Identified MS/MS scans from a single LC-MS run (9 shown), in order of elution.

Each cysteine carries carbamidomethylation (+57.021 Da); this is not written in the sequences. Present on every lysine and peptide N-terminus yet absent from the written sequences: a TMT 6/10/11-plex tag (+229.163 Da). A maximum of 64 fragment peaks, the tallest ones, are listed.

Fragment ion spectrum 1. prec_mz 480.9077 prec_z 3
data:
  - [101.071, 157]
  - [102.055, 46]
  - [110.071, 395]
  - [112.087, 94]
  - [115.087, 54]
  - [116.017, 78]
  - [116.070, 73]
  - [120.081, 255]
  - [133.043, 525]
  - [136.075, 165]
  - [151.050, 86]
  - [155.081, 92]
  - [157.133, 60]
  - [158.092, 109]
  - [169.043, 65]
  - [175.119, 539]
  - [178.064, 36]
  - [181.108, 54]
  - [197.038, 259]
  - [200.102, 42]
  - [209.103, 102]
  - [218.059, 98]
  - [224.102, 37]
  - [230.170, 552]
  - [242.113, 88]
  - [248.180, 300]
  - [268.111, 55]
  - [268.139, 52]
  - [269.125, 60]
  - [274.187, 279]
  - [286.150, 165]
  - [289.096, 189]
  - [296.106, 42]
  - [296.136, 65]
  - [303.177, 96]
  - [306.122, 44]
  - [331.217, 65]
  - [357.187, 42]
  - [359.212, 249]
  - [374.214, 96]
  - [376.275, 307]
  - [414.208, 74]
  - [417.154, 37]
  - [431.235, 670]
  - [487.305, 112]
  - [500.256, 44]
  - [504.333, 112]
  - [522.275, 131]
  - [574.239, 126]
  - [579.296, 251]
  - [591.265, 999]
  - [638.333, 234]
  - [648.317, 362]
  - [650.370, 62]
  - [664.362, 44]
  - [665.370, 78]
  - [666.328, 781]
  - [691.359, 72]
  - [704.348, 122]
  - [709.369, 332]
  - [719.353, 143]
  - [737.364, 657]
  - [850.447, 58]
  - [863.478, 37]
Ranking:
* EYGSAICGAQR: secure
Mods: only the fixed ones
Calculated monoisotopic mass: 1439.7030 Da
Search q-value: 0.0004
Order taken from the database: none
Matched peaks:
- 101.071: immonium Q
- 102.055: immonium E
- 112.087: immonium R-NH3
- 133.043: immonium C(cam)
- 136.075: immonium Y
- 158.092: y1-NH3
- 175.119: y1
- 200.102: internal AQ
- 218.059: internal CG
- 230.170: whole tag
- 286.150: y2-NH3
- 289.096: internal CGA
- 296.136: y5^2
- 303.177: y2
- 331.217: a1
- 357.187: y3-NH3
- 359.212: b1
- 374.214: y3
- 414.208: y4-NH3
- 417.154: internal CGAQ
- 431.235: y4
- 522.275: b2
- 574.239: y5-NH3
- 579.296: b3
- 591.265: y5
- 638.333: a4
- 648.317: b4-H2O
- 666.328: b4
- 704.348: y6
- 709.369: a5
- 719.353: b5-H2O
- 737.364: b5
- 850.447: b6

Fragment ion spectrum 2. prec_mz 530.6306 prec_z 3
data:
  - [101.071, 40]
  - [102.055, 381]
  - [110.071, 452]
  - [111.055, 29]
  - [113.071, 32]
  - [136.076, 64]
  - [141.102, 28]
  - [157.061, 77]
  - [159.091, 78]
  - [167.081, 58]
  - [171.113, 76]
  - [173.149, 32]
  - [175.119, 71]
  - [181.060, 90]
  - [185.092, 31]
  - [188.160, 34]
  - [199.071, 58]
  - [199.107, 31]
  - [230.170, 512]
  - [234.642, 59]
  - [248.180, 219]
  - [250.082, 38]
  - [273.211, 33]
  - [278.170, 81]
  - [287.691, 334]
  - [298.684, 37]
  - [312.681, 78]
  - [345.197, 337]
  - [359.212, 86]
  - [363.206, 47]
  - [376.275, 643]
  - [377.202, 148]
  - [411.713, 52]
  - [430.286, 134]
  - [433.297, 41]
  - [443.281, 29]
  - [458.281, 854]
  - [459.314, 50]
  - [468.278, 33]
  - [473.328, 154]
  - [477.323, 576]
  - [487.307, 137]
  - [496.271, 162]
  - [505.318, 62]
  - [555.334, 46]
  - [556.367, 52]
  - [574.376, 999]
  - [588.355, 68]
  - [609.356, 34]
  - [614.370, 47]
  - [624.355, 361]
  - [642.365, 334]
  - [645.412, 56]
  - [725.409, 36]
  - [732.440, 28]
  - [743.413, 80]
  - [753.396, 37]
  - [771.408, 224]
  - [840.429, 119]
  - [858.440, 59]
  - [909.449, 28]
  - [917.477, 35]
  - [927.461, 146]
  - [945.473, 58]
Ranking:
* DLPSESSAPTK: secure
Mods: only the fixed ones
Calculated monoisotopic mass: 1588.8714 Da
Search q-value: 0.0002
Order taken from the database: none
Matched peaks:
- 102.055: immonium E
- 167.081: internal PS-H2O
- 171.113: internal PT-CO
- 185.092: internal PS
- 199.107: internal PT
- 230.170: whole tag
- 287.691: y3^2
- 345.197: b1
- 376.275: y1
- 430.286: a2
- 458.281: b2
- 459.314: y2-H2O
- 477.323: y2
- 555.334: b3
- 556.367: y3-H2O
- 574.376: y3
- 614.370: a4
- 624.355: b4-H2O
- 642.365: b4
- 645.412: y4
- 732.440: y5
- 743.413: a5
- 753.396: b5-H2O
- 771.408: b5
- 840.429: b6-H2O
- 858.440: b6
- 917.477: a7
- 927.461: b7-H2O
- 945.473: b7

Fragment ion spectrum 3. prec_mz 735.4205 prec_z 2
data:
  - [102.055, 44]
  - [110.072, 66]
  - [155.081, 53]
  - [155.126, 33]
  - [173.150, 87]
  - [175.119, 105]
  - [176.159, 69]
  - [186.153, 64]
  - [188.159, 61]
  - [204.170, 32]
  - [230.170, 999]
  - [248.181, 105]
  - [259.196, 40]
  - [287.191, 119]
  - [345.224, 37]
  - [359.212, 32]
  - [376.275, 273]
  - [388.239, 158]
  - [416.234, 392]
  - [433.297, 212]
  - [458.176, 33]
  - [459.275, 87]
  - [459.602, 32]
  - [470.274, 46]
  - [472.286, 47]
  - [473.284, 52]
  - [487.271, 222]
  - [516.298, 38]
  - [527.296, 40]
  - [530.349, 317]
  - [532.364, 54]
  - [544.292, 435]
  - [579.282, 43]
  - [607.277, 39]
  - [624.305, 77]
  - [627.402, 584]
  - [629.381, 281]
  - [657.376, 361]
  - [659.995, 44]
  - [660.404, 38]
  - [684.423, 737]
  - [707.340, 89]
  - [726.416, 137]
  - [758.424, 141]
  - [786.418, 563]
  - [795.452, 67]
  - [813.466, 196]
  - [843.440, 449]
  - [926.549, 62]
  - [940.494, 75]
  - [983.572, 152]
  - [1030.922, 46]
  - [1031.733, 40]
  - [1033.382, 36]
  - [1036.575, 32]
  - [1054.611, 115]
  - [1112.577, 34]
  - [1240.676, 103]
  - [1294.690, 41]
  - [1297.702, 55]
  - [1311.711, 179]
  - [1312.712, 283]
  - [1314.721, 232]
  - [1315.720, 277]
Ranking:
* GEAGLEGPPGK: secure
Mods: only the fixed ones
Calculated monoisotopic mass: 1468.8291 Da
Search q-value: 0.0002
Order taken from the database: none
Matched peaks:
- 102.055: immonium E
- 155.081: internal GP
- 230.170: whole tag
- 259.196: a1
- 287.191: b1
- 376.275: y1
- 388.239: a2
- 416.234: b2
- 433.297: y2
- 459.275: a3
- 487.271: b3
- 516.298: a4
- 530.349: y3
- 544.292: b4
- 627.402: y4
- 629.381: a5
- 657.376: b5
- 684.423: y5
- 726.416: prec-H2O^2
- 758.424: a6
- 786.418: b6
- 795.452: y6-H2O
- 813.466: y6
- 843.440: b7
- 926.549: y7
- 940.494: b8
- 983.572: y8
- 1054.611: y9

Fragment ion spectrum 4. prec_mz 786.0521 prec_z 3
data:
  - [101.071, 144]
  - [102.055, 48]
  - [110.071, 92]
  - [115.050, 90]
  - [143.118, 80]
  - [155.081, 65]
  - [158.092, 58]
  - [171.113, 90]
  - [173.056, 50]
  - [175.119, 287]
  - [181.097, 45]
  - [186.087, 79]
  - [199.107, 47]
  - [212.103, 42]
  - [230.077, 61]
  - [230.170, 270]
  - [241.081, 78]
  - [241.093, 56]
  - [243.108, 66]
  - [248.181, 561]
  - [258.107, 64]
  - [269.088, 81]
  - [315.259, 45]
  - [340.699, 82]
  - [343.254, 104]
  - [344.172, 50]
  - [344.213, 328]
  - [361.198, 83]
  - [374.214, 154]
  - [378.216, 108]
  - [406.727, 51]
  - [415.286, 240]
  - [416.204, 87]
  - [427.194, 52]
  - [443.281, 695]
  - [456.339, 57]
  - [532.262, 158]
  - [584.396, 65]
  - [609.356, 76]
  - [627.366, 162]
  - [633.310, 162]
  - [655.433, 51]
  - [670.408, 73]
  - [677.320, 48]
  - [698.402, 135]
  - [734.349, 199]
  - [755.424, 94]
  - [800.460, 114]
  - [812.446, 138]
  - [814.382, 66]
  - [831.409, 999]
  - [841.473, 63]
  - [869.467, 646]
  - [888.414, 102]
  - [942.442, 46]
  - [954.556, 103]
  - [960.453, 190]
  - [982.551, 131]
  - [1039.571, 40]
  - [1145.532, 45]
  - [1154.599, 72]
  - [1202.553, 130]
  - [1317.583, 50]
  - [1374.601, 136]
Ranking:
* NVPSAGGGIGDGGQEPTTGNWR: secure
Mods: only the fixed ones
Calculated monoisotopic mass: 2355.1406 Da
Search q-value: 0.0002
Order taken from the database: P3-S4, G13-Q14, P16-T17, G19-N20
Matched peaks:
- 101.071: immonium Q
- 102.055: immonium E
- 115.050: internal GG
- 143.118: internal GI-CO
- 158.092: y1-NH3
- 171.113: internal GI
- 173.056: internal GD
- 175.119: y1
- 181.097: internal PT-H2O
- 186.087: internal GQ
- 199.107: internal PT
- 230.077: internal GDG
- 230.170: whole tag
- 243.108: internal GGQ
- 258.107: internal QE
- 344.172: y2-NH3
- 344.213: b1
- 361.198: y2
- 415.286: a2
- 416.204: y7^2
- 427.194: internal PSAGGG
- 443.281: b2
- 532.262: y4
- 609.356: b4-H2O
- 627.366: b4
- 633.310: y5
- 670.408: a5
- 698.402: b5
- 755.424: b6
- 812.446: b7
- 814.382: y7-NH3
- 831.409: y7
- 841.473: a8
- 869.467: b8
- 942.442: y8-H2O
- 954.556: a9
- 960.453: y8
- 982.551: b9
- 1039.571: b10
- 1145.532: y10
- 1154.599: b11
- 1202.553: y11
- 1317.583: y12
- 1374.601: y13

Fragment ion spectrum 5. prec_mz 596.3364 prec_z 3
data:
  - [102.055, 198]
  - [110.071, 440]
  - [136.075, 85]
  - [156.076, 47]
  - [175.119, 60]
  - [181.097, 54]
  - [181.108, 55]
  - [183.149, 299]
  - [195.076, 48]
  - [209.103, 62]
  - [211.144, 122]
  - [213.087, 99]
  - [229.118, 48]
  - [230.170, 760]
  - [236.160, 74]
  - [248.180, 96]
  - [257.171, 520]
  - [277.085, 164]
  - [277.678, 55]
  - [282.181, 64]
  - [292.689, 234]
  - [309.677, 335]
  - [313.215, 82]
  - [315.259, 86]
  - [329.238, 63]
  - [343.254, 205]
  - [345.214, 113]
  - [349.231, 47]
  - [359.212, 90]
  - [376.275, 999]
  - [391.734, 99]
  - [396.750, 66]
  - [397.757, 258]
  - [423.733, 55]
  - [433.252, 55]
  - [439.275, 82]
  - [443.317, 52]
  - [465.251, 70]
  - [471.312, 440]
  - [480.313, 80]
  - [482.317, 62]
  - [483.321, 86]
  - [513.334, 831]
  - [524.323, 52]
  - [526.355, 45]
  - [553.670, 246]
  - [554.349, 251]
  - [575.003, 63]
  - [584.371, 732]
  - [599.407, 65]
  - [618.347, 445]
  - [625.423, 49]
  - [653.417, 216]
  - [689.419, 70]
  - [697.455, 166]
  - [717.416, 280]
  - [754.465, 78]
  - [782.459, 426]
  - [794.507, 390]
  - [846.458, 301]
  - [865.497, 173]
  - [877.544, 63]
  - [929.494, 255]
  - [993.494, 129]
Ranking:
* LQM[+15.9949]VEM[+15.9949]PLAHK: secure
Mods: oxidation on M3 and oxidation on M6
Calculated monoisotopic mass: 1785.9887 Da
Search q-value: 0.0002
Order taken from the database: none
Matched peaks:
- 102.055: immonium E
- 110.071: immonium H
- 181.108: internal AH-CO
- 183.149: internal PL-CO
- 209.103: internal AH
- 211.144: internal PL
- 229.118: internal VE
- 230.170: whole tag
- 257.171: y2^2
- 277.085: internal EM[+15.9949]
- 282.181: internal PLA
- 292.689: y3^2
- 315.259: a1
- 343.254: b1
- 349.231: y4^2
- 376.275: y1
- 397.757: y5^2
- 443.317: a2
- 471.312: b2
- 513.334: y2
- 554.349: b3-CH4SO
- 575.003: prec-CH4SO^3
- 584.371: y3
- 618.347: b3
- 653.417: b4-CH4SO
- 689.419: a4
- 697.455: y4
- 717.416: b4
- 782.459: b5-CH4SO
- 794.507: y5
- 846.458: b5
- 877.544: y6-CH4SO
- 929.494: b6-CH4SO
- 993.494: b6

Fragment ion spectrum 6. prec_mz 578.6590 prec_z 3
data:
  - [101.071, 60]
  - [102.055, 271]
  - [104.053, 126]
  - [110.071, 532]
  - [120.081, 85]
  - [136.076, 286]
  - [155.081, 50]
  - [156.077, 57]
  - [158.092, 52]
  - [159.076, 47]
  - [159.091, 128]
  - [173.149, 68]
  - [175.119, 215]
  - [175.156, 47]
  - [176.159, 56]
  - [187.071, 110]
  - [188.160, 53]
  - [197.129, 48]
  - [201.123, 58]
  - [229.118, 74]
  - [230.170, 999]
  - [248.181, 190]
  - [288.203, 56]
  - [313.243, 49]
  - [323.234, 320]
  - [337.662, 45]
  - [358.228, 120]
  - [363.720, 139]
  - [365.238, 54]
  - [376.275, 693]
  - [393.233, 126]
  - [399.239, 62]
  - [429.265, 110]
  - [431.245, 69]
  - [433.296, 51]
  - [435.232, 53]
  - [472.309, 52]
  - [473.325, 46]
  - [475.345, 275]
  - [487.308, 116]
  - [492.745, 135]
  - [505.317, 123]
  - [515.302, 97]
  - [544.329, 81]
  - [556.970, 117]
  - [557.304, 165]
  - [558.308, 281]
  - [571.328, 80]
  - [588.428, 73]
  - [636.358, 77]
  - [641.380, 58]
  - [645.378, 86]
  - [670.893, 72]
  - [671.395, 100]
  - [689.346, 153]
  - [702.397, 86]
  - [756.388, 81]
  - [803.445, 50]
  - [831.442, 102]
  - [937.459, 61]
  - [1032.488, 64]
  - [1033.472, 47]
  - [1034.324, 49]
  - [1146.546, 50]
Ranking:
* NSLTGEEGELVK: secure
Mods: only the fixed ones
Calculated monoisotopic mass: 1732.9613 Da
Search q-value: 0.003
Order taken from the database: N1-S2, E7-E9
Matched peaks:
- 102.055: immonium E
- 230.170: whole tag
- 376.275: y1
- 431.245: b2
- 475.345: y2
- 544.329: b3
- 588.428: y3
- 645.378: b4
- 702.397: b5
- 803.445: a6
- 831.442: b6
- 1146.546: b9

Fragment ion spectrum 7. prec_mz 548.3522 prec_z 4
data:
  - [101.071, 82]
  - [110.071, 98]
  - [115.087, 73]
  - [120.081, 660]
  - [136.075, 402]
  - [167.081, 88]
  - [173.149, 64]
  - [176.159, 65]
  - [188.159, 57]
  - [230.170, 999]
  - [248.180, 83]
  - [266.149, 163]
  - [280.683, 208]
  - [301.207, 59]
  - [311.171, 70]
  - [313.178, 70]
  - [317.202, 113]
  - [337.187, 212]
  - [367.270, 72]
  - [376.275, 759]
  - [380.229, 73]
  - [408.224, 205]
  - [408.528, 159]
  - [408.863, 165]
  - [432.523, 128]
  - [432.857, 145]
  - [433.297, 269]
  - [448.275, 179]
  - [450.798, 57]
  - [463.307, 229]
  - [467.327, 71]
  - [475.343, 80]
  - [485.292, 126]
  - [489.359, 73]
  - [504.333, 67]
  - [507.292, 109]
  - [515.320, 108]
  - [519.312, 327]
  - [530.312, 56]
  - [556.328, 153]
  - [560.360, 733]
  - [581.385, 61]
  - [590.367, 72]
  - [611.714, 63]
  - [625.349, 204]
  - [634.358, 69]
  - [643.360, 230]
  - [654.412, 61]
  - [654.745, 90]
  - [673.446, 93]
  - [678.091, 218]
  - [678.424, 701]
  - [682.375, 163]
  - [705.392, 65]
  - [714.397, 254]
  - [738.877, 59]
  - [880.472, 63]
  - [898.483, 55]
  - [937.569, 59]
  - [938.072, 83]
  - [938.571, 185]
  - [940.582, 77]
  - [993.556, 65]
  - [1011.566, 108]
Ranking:
* ALKEEVESLKK: probable
Mods: only the fixed ones
Calculated monoisotopic mass: 2189.3806 Da
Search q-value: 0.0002
Order taken from the database: L2-E4, V6-E7, S8-L9
Matched peaks:
- 230.170: whole tag
- 301.207: b1
- 367.270: y2^2
- 376.275: y1
- 450.798: b4^2
- 467.327: y4^2
- 515.320: b5^2
- 581.385: y6^2

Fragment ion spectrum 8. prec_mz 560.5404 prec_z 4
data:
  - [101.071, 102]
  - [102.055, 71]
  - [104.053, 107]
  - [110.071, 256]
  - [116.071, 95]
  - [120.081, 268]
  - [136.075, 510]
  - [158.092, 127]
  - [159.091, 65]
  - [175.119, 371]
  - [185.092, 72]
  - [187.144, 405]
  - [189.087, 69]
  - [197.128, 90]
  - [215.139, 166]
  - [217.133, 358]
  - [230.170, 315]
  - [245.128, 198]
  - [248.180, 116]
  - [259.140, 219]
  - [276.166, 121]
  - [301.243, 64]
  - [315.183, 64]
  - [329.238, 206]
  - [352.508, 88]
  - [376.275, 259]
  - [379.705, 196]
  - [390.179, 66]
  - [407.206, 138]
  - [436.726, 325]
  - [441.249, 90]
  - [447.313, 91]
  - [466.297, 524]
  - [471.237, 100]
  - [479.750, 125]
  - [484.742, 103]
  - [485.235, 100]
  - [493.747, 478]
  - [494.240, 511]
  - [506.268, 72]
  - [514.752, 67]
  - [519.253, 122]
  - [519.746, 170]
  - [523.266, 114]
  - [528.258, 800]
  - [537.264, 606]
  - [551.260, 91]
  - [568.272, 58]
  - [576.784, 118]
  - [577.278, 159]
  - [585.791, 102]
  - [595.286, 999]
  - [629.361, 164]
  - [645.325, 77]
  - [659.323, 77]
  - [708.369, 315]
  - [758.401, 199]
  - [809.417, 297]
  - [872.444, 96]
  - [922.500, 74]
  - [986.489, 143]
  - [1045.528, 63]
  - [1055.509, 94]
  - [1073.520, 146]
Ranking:
* VHYENNSPFLTITSMTR: secure
Mods: only the fixed ones
Calculated monoisotopic mass: 2238.1306 Da
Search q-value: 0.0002
Order taken from the database: none
Matched peaks:
- 102.055: immonium E
- 104.053: immonium M
- 110.071: immonium H
- 120.081: immonium F
- 136.075: immonium Y
- 158.092: y1-NH3
- 175.119: y1
- 185.092: internal SP
- 187.144: internal LT-CO
- 189.087: internal TS
- 197.128: internal LT-H2O
- 215.139: internal LT
- 217.133: internal PF-CO
- 230.170: whole tag
- 245.128: internal PF
- 259.140: y2-NH3
- 276.166: y2
- 301.243: a1
- 315.183: b3^2
- 329.238: b1
- 379.705: b4^2
- 390.179: y3-NH3
- 407.206: y3
- 436.726: b5^2
- 466.297: b2
- 484.742: b6-H2O^2
- 485.235: b6-NH3^2
- 493.747: b6^2
- 494.240: y4
- 528.258: b7-H2O^2
- 537.264: b7^2
- 576.784: b8-H2O^2
- 577.278: y5-H2O
- 585.791: b8^2
- 595.286: y5
- 629.361: b3
- 659.323: b9^2
- 708.369: y6
- 758.401: b4
- 809.417: y7
- 872.444: b5
- 922.500: y8
- 986.489: b6
- 1045.528: a7
- 1055.509: b7-H2O
- 1073.520: b7

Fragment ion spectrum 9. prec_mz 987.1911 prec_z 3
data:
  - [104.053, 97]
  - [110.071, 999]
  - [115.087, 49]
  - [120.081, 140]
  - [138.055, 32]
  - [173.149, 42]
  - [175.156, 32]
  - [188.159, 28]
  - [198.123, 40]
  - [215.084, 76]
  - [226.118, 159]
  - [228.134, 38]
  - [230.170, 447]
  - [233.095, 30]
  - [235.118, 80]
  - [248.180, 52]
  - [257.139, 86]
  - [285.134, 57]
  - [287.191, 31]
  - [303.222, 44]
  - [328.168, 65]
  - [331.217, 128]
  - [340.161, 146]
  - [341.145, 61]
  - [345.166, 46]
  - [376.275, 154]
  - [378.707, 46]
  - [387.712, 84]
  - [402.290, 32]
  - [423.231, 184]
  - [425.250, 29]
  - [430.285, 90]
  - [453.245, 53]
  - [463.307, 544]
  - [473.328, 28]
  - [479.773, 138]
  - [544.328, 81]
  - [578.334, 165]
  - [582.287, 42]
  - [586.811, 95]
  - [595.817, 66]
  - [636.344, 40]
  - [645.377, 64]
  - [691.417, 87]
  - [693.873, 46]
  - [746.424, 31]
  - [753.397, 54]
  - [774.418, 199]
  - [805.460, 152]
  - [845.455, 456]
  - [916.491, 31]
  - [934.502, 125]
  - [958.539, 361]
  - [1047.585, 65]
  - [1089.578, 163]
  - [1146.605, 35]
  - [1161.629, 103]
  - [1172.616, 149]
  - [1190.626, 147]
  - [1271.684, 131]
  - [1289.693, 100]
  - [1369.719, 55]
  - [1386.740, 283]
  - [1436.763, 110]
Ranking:
* TVNTEALMTVFHPQNLENLDSK: secure
Mods: only the fixed ones
Calculated monoisotopic mass: 2958.5527 Da
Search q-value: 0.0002
Order taken from the database: P13-Q14
Matched peaks:
- 104.053: immonium M
- 110.071: immonium H
- 120.081: immonium F
- 198.123: internal PQ-CO
- 215.084: internal MT-H2O
- 226.118: internal PQ
- 228.134: internal NL
- 230.170: whole tag
- 233.095: internal MT
- 235.118: internal HP
- 257.139: internal FH-CO
- 285.134: internal FH
- 303.222: a1
- 331.217: b1
- 340.161: internal PQN
- 376.275: y1
- 402.290: a2
- 430.285: b2
- 453.245: internal PQNL
- 463.307: y2
- 544.328: b3
- 578.334: y3
- 582.287: internal PQNLE
- 636.344: y9-H2O^2
- 645.377: b4
- 691.417: y4
- 693.873: y10^2
- 746.424: a5
- 753.397: y11-H2O^2
- 774.418: b5
- 805.460: y5
- 845.455: b6
- 916.491: y6-H2O
- 934.502: y6
- 958.539: b7
- 1047.585: y7
- 1089.578: b8
- 1161.629: y8
- 1172.616: b9-H2O
- 1190.626: b9
- 1271.684: b10-H2O
- 1289.693: b10
- 1369.719: y10-NH3
- 1386.740: y10
- 1436.763: b11

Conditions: The sample was obtained from Mus musculus. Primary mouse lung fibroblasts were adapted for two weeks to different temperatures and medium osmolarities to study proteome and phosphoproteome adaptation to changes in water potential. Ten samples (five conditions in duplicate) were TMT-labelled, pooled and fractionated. Sample conditions: material: primary lung fibroblasts; tmt channels: control, hypoosmotic, hyperosmotic, low temperature, high temperature (duplicates) mixed in one run. Proteolytic enzyme: trypsin. The spectra come from Q Exactive, and fragmentation was by HCD.